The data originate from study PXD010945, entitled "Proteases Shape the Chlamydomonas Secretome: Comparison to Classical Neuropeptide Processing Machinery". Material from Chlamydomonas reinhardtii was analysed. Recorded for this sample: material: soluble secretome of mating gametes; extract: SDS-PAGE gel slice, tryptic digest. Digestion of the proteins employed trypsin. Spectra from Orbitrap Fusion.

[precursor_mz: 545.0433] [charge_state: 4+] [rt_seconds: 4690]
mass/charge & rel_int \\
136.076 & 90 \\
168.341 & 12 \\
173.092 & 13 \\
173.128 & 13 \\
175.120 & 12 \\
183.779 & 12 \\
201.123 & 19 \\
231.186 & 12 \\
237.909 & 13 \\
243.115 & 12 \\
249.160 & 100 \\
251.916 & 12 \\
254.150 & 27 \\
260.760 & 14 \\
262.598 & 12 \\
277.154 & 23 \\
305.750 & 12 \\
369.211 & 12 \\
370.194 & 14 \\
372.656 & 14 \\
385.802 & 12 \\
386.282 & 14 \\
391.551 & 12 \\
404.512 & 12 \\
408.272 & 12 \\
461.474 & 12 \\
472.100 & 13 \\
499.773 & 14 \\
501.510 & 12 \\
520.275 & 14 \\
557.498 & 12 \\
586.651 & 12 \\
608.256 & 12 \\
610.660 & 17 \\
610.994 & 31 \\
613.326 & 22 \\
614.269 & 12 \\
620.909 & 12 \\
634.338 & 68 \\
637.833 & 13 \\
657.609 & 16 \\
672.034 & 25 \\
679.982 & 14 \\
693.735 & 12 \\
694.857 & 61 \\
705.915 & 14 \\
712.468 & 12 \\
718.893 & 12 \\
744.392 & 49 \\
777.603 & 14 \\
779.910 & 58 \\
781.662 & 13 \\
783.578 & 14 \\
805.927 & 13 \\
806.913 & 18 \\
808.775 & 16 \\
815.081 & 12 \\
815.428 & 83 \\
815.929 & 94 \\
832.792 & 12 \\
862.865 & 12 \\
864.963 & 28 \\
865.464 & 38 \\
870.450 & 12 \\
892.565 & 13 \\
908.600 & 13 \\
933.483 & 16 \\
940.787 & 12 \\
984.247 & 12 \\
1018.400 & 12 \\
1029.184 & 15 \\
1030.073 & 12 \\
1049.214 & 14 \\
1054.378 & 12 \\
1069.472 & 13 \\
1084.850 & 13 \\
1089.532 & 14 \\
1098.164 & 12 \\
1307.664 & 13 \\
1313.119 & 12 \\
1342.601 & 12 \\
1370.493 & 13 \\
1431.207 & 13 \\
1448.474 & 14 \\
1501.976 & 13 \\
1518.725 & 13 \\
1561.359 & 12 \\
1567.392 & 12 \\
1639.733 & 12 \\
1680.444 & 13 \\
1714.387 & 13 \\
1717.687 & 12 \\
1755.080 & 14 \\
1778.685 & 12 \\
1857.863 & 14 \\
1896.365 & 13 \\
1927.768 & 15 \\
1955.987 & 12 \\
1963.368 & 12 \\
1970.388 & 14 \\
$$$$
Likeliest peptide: YLATVAAVYHRPPETFVSR (confident)
Modifications: none; Chemical formula: C101H153N27O27; Calculated mass: 2176.1429 Da; Error: +0.5 ppm; Backbone bonds with an ion: 10 of 18; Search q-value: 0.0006; Protein: Beta-adaptin appendage C-terminal subdomain domain-containing protein (CHLRE_11g478156v5, A0A2K3D8H2); Protein's organism: Chlamydomonas reinhardtii; Observed mass: 2176.144 Da
Matched peaks: 249.160 a2, 815.929 y14(2+) isotope, 136.076 immonium Y, 815.428 y14(2+), 634.338 y17(3+), 694.857 y11(2+), 779.910 y13(2+), 744.392 y12(2+), 865.464 y15(2+) isotope, 610.994 y16(3+) isotope, 864.963 y15(2+), 672.034 y18(3+), 277.154 b2, 613.326 y10(2+), 806.913 y14-NH3(2+), 610.660 y16(3+), 520.275 y13(3+), 175.120 y1